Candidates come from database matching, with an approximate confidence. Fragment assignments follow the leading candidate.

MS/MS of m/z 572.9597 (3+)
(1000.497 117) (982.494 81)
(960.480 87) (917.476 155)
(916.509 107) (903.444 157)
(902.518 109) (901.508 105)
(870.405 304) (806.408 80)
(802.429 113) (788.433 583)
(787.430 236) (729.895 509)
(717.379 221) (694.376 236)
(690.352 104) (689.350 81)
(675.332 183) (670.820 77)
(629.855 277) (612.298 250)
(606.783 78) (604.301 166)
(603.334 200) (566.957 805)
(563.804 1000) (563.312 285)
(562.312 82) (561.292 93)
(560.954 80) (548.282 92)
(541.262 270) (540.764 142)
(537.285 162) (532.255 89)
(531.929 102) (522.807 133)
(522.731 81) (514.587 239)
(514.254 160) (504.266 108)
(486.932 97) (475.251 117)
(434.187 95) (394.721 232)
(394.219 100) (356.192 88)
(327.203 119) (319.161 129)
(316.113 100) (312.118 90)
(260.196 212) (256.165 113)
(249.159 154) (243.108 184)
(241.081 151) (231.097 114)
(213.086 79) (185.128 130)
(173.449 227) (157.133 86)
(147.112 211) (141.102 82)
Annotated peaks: 147.11 is y1 | 475.25 is y5 | 604.30 is y6 | 717.38 is y7 | 916.51 is y9 | 522.81 is y10²⁺ | 629.86 is y12²⁺ | 694.38 is y13²⁺ | 729.90 is y14²⁺ | 486.93 is y14³⁺ | 1000.50 is b9 | 241.08 is b2-H2O | 312.12 is b3-H2O | 982.49 is b9-H2O | 231.10 is a2 | 566.96 is parent-H2O³⁺ | 316.11 is int. AED
Match: EEAEDVKAKLEAEGAK
Est. probability: 99%
Other possibilities: none
Modifications: none
Formula: C72H121N19O29
Calculated mass: 1715.8578 Da
Share of listed intensity explained: 31%
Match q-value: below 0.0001
From protein: Large ribosomal subunit protein bL12 (rplL, A0ABV1D9S3)
Protein positions: 105-120

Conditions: Experimental condition: material: cell lysate; treatment: vehicle (DMSO); time: 4 h. Proteolytic enzyme: trypsin. The peptides were measured on Orbitrap Fusion.